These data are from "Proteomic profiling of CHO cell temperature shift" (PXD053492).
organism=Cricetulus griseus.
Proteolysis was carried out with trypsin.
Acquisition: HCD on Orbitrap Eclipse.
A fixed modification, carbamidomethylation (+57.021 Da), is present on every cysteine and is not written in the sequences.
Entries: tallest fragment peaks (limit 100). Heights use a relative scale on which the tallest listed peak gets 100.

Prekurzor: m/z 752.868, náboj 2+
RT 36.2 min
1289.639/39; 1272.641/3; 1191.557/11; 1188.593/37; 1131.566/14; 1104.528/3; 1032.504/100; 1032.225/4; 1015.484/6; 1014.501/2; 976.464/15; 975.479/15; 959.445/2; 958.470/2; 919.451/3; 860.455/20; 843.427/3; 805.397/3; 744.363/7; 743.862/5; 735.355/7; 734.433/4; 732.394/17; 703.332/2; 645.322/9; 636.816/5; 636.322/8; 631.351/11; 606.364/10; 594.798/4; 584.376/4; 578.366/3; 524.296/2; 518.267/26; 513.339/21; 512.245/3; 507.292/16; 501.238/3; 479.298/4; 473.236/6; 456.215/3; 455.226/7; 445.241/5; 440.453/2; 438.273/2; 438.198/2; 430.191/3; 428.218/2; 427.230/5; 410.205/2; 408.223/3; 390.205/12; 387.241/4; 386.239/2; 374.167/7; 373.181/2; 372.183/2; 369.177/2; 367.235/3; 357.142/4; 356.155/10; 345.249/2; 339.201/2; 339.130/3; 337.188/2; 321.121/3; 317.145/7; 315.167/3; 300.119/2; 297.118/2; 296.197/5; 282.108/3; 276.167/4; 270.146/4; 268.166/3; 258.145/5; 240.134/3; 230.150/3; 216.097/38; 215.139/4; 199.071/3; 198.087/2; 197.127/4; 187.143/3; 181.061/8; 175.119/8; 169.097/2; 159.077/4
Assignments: 159.077 (internal TG) | 175.119 (y1) | 187.143 (internal TI-28) | 197.127 (internal TI-18) | 198.087 (b2-18) | 199.071 (b2-17) | 215.139 (internal TI) | 216.097 (b2) | 240.134 (internal TGV-18) | 258.145 (internal TGV) | 276.167 (y2) | 300.119 (b3-17) | 315.167 (internal TGVG) | 317.145 (b3) | 356.155 (b4-18) | 357.142 (b4-17) | 373.181 (y3-17) | 374.167 (b4) | 390.205 (y3) | 445.241 (a5) | 455.226 (b5-18) | 456.215 (b5-17) | 473.236 (b5) | 501.238 (y4-17) | 512.245 (b6-18) | 518.267 (y4) | 594.798 (y11^2) | 631.351 (y5) | 636.322 (y12-18^2) | 636.816 (y12-17^2) | 645.322 (y12^2) | 732.394 (y6) | 743.862 (p-18^2) | 744.363 (p-17^2) | 843.427 (y7-17) | 860.455 (y7) | 958.470 (y8-17) | 975.479 (y8) | 1014.501 (y9-18) | 1015.484 (y9-17) | 1032.504 (y9) | 1131.566 (y10) | 1188.593 (y11) | 1289.639 (y12)
Assignment: SQTGVGDQTIQNTR
P(correct): 0.99
Alternatives: nothing close
Formula: C59H101N21O25 | Precursor neutral mass: 1503.721 Da